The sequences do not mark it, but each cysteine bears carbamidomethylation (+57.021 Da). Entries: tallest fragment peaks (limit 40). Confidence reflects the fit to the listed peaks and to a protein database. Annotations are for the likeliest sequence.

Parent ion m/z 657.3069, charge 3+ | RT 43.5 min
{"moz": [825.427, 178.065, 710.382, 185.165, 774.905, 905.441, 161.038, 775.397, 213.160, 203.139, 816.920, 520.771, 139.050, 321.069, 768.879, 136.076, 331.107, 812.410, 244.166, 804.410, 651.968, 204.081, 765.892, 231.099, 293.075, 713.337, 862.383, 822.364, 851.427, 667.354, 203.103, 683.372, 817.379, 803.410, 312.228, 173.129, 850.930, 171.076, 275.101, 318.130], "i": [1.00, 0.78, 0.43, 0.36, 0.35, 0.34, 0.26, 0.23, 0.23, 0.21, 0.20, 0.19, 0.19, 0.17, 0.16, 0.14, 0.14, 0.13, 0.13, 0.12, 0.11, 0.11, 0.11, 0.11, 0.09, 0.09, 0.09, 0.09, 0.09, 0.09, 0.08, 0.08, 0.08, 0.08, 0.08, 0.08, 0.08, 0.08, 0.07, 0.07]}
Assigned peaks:
203.139  y2 +AL
710.382  y12^2+
774.905  y13^2+ +E
825.427  y14^2+ +T
905.441  y15^2+ +C
321.069  b2 +CC
765.892  y13-H2O^2+
816.920  y14-NH3^2+
293.075  a2
318.130  internal TES
Interpretation: CCTESLVNRRPCFSAL
Chance of being right: 0.90
Competing matches: none in contention
PTMs: only the fixed ones | Mass error: +1.0 ppm | Intensity explained: 40% | Cleavages seen: 5 of 15 | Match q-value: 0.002 | Peptide ends: one end was not made by the enzyme

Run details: Sampled organism(s): Bos taurus. Recorded for this sample: material: commercial serum albumin preparation; commercial source: Amersham/GE Healthcare; extract: reduced, carbamidomethylated, trypsin digest. Proteins were proteolysed with trypsin. The fragmentation method was HCD, and the measurements were made on Q Exactive.